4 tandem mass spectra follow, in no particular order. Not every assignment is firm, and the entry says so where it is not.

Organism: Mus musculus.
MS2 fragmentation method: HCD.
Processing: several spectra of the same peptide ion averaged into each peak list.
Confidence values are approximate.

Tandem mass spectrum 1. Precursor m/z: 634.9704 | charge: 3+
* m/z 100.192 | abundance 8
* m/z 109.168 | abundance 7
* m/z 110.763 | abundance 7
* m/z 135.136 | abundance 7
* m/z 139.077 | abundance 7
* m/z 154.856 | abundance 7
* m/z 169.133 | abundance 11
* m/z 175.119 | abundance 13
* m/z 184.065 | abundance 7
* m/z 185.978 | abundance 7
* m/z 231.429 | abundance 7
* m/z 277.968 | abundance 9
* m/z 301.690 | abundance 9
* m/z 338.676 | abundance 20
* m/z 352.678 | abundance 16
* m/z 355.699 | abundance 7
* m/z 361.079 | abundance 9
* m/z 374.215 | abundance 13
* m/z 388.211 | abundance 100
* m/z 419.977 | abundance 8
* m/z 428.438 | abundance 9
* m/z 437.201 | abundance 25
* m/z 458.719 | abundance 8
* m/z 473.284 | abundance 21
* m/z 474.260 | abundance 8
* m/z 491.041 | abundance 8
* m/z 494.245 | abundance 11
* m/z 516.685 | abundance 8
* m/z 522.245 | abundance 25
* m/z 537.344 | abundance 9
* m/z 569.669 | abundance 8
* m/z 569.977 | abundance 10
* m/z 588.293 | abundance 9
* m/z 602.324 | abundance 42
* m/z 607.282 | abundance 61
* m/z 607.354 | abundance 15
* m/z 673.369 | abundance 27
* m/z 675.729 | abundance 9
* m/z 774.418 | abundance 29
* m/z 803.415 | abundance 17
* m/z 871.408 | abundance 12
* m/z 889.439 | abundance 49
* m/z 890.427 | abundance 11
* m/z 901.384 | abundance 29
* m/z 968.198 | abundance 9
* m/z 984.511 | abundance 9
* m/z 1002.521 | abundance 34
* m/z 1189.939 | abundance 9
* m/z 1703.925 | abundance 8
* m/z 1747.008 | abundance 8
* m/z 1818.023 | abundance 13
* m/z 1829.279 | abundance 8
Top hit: [+144.1021]-DTYT[+79.9663]PVLDTAEVAQR
ID confidence: fairly high
Close rivals: [+144.1021]-DT[+79.9663]YTPVLDTAEVAQR (very low)
The fragments leave the site open.
Formula: C76[13C]3H128N20[15N]O31P
Matched intensity: 41%
Protein: Microtubule organization protein AKNA (Akna, Q80VW7)
Assigned peaks, assuming the first: 607.28 = b4-H3PO4, 889.44 = y8, 602.32 = y5, 1002.52 = y9, 774.42 = y7, 901.38 = b6, 673.37 = y6, 473.28 = y4, 374.22 = y3, 175.12 = y1, 890.43 = y8 isotope, 984.51 = y9-H2O

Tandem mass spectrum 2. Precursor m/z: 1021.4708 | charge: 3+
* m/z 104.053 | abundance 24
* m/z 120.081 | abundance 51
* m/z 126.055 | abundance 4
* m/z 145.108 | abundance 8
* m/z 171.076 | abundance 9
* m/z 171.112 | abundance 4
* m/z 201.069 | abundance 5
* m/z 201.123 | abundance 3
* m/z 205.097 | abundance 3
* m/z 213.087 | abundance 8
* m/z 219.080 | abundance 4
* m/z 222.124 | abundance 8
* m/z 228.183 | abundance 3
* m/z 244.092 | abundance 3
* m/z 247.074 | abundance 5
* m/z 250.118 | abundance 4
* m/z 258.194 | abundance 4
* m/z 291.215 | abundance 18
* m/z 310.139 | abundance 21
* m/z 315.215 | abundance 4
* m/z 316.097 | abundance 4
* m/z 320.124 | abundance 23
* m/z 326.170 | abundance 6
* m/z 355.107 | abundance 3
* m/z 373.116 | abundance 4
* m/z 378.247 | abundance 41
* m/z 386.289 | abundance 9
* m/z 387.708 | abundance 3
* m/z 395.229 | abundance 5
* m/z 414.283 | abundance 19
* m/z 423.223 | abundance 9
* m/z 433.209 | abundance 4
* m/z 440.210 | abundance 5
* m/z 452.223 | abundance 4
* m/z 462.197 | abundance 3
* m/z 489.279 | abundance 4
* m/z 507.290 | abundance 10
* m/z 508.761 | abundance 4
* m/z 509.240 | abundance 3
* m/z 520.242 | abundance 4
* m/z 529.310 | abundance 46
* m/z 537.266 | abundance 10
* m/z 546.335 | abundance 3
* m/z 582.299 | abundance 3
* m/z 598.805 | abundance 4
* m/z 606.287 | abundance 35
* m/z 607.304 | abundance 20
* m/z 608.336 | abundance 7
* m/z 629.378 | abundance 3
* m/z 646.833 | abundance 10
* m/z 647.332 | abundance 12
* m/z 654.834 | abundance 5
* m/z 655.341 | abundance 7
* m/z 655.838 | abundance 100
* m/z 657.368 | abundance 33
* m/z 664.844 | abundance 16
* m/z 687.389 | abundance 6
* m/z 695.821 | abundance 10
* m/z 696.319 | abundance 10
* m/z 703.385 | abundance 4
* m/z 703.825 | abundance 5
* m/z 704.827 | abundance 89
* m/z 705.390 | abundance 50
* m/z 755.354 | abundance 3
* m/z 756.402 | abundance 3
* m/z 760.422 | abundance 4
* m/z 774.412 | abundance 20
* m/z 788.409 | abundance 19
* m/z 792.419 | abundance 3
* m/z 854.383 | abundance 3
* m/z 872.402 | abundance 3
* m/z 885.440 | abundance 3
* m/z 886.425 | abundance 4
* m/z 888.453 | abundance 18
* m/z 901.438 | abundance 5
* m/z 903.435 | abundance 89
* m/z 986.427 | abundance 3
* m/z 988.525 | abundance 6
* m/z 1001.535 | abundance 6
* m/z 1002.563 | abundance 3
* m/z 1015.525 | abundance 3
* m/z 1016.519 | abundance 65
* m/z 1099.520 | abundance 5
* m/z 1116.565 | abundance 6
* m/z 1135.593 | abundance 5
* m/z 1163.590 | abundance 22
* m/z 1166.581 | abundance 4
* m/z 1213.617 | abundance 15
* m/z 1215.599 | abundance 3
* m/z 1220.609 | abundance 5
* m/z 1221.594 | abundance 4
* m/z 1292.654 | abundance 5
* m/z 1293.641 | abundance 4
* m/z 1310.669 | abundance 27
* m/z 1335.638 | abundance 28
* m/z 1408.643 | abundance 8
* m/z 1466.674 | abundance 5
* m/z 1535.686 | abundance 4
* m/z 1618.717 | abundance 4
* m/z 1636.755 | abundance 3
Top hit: [+144.1021]-LGVDQMDLFGDMSTPPDLNS[+79.9663]PTESK[+144.1021]
ID confidence: high
Formula: C122[13C]6H205N30[15N]2O48PS2
Matched intensity: 81%
Protein: Disabled homolog 2 (Dab2, P98078)
Assigned peaks: 655.84 = y11-H3PO4++, 704.83 = y11++, 903.44 = b7, 1016.52 = b8, 120.08 = F immonium, 705.39 = y5, 529.31 = b4, 378.25 = y2, 657.37 = b5, 1335.64 = b11, 1310.67 = y11-H3PO4, 104.05 = M immonium, 320.12 = int(FGD), 1163.59 = b9, 310.14 = int(PPD), 774.41 = y6-H3PO4, 414.28 = b3, 788.41 = b6, 291.22 = y1, 888.45 = y7-H3PO4, 1213.62 = y10-H3PO4, 696.32 = y11-NH3++, 507.29 = y3, 537.27 = int(PPDLN), 695.82 = y11-H2O++, 423.22 = int(PPDL), 386.29 = a3, 1408.64 = y11, 213.09 = int(PD), 145.11 = intact tag, 608.34 = y4, 1001.54 = y8-H3PO4, 1116.57 = y9-H3PO4, 988.53 = a8, 326.17 = int(PDL), 1466.67 = b12, 201.07 = int(MS-H2O), 247.07 = int(MD), 1099.52 = y8, 1220.61 = b10, 1135.59 = a9, 440.21 = int(PDLN), 1535.69 = b13-H2O, 433.21 = int(DLFG), 489.28 = y3-H2O, 219.08 = int(MS), 315.22 = b2, 760.42 = a6, 258.19 = b1, 1221.59 = b10 isotope, 986.43 = y7, 205.10 = int(FG), 755.35 = y12++, 387.71 = y6-H3PO4++, 1636.76 = b14-H2O, 854.38 = y6-H2O, 244.09 = int(DQ), 629.38 = a5

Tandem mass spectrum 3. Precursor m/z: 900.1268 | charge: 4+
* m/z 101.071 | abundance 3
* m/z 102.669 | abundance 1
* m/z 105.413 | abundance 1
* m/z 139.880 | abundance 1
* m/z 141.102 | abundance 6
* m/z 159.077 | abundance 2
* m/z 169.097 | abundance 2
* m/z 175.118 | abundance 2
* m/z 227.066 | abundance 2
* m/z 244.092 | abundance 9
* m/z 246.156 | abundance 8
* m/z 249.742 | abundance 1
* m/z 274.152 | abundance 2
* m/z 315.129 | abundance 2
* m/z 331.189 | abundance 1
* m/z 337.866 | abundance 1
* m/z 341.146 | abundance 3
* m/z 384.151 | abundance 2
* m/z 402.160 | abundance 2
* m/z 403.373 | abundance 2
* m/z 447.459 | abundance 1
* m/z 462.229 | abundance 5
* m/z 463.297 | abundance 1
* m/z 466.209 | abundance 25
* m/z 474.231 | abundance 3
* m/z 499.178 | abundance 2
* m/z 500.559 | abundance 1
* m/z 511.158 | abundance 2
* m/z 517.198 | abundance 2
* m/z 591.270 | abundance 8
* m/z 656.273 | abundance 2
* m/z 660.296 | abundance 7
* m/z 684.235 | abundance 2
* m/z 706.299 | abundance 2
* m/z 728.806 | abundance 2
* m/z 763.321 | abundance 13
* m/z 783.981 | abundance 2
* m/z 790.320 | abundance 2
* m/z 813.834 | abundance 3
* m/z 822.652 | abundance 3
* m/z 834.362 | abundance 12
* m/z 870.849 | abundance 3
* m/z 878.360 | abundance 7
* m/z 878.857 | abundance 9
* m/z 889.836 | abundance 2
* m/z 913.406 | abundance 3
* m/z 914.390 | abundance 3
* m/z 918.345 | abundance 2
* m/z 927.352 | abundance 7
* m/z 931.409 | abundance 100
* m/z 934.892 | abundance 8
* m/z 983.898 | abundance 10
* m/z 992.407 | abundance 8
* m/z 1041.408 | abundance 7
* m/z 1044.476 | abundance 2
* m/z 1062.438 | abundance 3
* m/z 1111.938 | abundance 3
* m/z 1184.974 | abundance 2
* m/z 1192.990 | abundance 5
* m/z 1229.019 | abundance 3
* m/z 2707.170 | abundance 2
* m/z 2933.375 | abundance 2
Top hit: [+144.1021]-EAEGEGNTGSDHQS[+79.9663]TELDGTQDAIPAGDESEAR
ID confidence: low
Close rivals: [+144.1021]-EAEGEGNTGS[+79.9663]DHQSTELDGTQDAIPAGDESEAR (very low); [+144.1021]-EAEGEGNTGSDHQST[+79.9663]ELDGTQDAIPAGDESEAR (very low); [+144.1021]-EAEGEGNT[+79.9663]GSDHQSTELDGTQDAIPAGDESEAR (very low)
The fragments leave the site open.
Assigned peaks, assuming the first: 931.41 = y9, 466.21 = y9++, 763.32 = y7, 834.36 = y8, 983.90 = b17++, 878.86 = b16-H3PO4++ isotope, 244.09 = int(QD), 246.16 = y2, 591.27 = y5, 992.41 = b18-H3PO4++, 934.89 = b17-H3PO4++, 927.35 = b16++, 1041.41 = b18++, 878.36 = b16-H3PO4++, 660.30 = b5, 141.10 = int(PA-CO), 1192.99 = b22-H3PO4++, 462.23 = y4, 1062.44 = y20-H2O++, 914.39 = b8-H2O, 474.23 = b3, 101.07 = Q immonium, 341.15 = int(PAGD), 1111.94 = b20-NH3++, 813.83 = b15-H3PO4++, 913.41 = y9-H2O, 175.12 = y1, 315.13 = int(QDA), 918.35 = b16-H2O++, 728.81 = b13++, 402.16 = int(EGNT), 274.15 = b1, 169.10 = int(PA), 706.30 = y6, 656.27 = b12-NH3++, 159.08 = int(TG)

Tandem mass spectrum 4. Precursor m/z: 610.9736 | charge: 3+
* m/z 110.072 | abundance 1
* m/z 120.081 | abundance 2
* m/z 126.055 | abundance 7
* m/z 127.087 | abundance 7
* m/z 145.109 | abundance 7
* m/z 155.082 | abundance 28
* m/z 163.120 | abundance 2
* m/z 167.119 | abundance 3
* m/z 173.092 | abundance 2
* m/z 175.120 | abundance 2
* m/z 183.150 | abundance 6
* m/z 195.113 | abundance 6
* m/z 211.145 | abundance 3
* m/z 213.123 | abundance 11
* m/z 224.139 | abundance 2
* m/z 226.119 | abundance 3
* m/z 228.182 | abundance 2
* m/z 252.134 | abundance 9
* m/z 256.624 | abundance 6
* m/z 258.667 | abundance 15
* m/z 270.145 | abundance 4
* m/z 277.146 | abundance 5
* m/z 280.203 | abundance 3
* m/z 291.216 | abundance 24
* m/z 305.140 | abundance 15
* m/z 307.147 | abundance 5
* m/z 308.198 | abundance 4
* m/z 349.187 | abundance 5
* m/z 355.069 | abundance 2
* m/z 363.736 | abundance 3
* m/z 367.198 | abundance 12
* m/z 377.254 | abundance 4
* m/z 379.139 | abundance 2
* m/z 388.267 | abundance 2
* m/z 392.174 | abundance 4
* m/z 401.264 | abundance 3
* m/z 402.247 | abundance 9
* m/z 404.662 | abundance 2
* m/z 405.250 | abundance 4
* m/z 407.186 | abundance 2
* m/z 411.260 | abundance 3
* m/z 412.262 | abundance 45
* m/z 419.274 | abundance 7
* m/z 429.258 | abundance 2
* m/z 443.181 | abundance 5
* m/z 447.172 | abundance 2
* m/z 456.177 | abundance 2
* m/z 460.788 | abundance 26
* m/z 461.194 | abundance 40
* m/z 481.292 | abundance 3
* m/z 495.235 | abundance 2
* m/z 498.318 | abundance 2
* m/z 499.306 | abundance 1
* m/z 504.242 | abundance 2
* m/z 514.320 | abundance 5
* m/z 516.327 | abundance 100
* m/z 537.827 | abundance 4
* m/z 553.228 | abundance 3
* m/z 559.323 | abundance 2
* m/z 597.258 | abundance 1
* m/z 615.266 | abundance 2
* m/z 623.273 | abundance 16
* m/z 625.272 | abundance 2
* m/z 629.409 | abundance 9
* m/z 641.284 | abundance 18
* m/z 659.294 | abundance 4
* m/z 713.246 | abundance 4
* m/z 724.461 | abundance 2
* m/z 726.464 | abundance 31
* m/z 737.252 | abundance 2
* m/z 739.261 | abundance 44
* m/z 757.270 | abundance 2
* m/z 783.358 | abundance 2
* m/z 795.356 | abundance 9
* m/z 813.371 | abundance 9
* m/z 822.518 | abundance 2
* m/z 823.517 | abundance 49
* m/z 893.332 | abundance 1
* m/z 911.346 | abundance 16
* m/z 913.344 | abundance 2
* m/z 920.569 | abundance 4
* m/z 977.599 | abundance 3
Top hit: [+144.1021]-C[+57.0215]SS[+79.9663]PTPGPPPLPQK[+144.1021]
ID confidence: high
Formula: C72[13C]6H128N19[15N]2O25PS
Matched intensity: 77%
Protein: Liprin-beta-2 (Ppfibp2, O35711)
Assigned peaks: 516.33 = y3, 823.52 = y6, 412.26 = y6++, 739.26 = b5-H2O, 461.19 = b3-H3PO4, 726.46 = y5, 155.08 = int(PG), 460.79 = y7++, 291.22 = y1, 911.35 = b7, 305.14 = b1, 258.67 = y3++, 629.41 = y4, 813.37 = b7-H3PO4, 252.13 = int(PGP), 402.25 = y2-NH3, 127.09 = int(PG-CO), 145.11 = intact tag, 419.27 = y2, 195.11 = int(PP), 183.15 = int(PL-CO), 349.19 = int(PGPP), 277.15 = a1, 308.20 = int(PPL), 537.83 = y9++, 405.25 = int(PPPL), 659.29 = b5-H3PO4, 392.17 = b2, 920.57 = y7, 977.60 = y8, 363.74 = y5++, 211.15 = int(PL), 401.26 = y2-H2O, 167.12 = int(PP-CO), 226.12 = int(PQ), 559.32 = int(PGPPPL), 757.27 = b5, 498.32 = y3-H2O, 893.33 = b7-H2O